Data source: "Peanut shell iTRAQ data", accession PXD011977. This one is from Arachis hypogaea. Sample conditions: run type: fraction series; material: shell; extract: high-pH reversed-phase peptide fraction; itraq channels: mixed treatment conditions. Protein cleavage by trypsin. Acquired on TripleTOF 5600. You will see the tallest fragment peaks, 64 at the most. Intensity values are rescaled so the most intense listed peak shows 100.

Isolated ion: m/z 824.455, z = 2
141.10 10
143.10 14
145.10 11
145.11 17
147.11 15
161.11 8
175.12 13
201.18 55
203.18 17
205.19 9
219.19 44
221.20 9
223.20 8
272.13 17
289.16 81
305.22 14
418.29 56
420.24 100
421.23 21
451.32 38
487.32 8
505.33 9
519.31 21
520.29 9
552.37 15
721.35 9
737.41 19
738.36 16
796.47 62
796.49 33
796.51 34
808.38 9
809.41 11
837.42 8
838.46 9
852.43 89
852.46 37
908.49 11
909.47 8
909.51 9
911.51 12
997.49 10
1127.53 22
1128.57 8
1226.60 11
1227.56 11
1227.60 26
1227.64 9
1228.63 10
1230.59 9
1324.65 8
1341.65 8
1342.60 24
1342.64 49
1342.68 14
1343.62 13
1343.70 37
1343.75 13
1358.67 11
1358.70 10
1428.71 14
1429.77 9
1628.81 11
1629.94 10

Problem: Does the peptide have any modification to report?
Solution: The answer is yes: an iTRAQ 8-plex tag on the N-terminus and an iTRAQ 8-plex tag on K9.

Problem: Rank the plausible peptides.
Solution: (+304.21)-LSTMDPFTK(+304.21)
Estimated confidence: 99%

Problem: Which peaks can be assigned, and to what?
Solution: 451.32 y1, 552.37 y2, 796.49 y4, 911.51 y5, 418.29 b1, 505.33 b2, 737.41 b4, 852.46 b5, 487.32 b2-H2O